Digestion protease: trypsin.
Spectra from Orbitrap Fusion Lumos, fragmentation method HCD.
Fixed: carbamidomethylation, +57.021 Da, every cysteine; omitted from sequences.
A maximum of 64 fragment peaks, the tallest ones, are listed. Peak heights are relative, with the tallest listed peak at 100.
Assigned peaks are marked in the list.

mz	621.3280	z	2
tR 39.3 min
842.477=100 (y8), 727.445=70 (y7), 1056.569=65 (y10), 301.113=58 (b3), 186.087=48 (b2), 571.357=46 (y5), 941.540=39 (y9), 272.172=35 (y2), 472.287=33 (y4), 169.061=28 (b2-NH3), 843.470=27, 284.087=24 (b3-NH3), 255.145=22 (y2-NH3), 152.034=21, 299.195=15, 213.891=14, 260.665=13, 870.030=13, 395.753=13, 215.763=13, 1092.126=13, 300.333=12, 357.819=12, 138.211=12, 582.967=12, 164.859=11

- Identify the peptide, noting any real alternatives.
  GQDVDGVVSLPR
Est. probability: 0.99

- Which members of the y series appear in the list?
  y2, y4, y5, y7, y8, y9 and y10.

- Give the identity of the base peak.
  m/z 842.477 is assigned as y8, that is, the last 8 residues (DGVVSLPR), charge 1+.